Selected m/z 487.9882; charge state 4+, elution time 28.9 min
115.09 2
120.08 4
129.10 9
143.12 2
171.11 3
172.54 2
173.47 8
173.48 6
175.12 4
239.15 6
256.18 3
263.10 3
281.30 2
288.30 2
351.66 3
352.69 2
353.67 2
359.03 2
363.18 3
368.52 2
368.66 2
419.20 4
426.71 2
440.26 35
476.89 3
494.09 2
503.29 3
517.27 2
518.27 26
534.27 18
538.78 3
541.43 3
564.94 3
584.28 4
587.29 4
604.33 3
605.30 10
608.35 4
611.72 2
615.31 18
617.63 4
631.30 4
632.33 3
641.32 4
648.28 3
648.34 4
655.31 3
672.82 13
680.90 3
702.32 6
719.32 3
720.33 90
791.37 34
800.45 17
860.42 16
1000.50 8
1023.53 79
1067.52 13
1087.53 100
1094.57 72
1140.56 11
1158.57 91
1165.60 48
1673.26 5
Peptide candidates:
1) VRFDSDAASQRM(ox)EPRAP, 0.99
PTMs: oxidation on M12 | Monoisotopic mass: 1947.9221 Da | Precursor error: +0.8 ppm | Intensity explained: 78% | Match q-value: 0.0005 | Protein: HLA class I histocompatibility antigen, A alpha chain (HLA-A, P04439) | Organism: Homo sapiens | Precursor neutral mass: 1947.924 Da | Stretches of unproven order: V1-R2, F3-D4, Q10-E13, P14-P17
Annotated peaks:
115.09 2 n/a
120.08 4 b2-NH3^2
129.10 9 n/a
143.12 2 n/a
171.11 3 n/a
172.54 2 n/a
173.47 8 n/a
173.48 6 n/a
175.12 4 n/a
239.15 6 b2-NH3
256.18 3 b2
263.10 3 internal FD
281.30 2 n/a
288.30 2 n/a
351.66 3 b6-H2O^2
352.69 2 n/a
353.67 2 n/a
359.03 2 n/a
363.18 3 y9^3
368.52 2 n/a
368.66 2 n/a
419.20 4 internal RFD
426.71 2 n/a
440.26 35 y4
476.89 3 n/a
494.09 2 n/a
503.29 3 n/a
517.27 2 n/a
518.27 26 b4
534.27 18 n/a
538.78 3 n/a
541.43 3 n/a
564.94 3 n/a
584.28 4 n/a
587.29 4 b5-H2O
604.33 3 n/a
605.30 10 b5
608.35 4 n/a
611.72 2 n/a
615.31 18 y11^2
617.63 4 n/a
631.30 4 n/a
632.33 3 n/a
641.32 4 n/a
648.28 3 n/a
648.34 4 n/a
655.31 3 n/a
672.82 13 y12^2
680.90 3 n/a
702.32 6 b6-H2O
719.32 3 n/a
720.33 90 b6
791.37 34 b7
800.45 17 n/a
860.42 16 n/a
1000.50 8 y8
1023.53 79 y9-CH4SO
1067.52 13 n/a
1087.53 100 y9
1094.57 72 y10-CH4SO
1140.56 11 y10-H2O
1158.57 91 y10
1165.60 48 y11-CH4SO
1673.26 5 n/a

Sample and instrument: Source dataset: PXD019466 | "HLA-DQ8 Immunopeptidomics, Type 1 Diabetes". Sample origin: Homo sapiens. Sample conditions: material: B lymphoblastoid cells (EBV-transformed), HLA-DQ8 immunopurified peptides; extract: anti-HLA-DQ immunoaffinity, acid elution. Data were acquired on peptides that had not been treated with a protease. Instrument of acquisition: Orbitrap Fusion.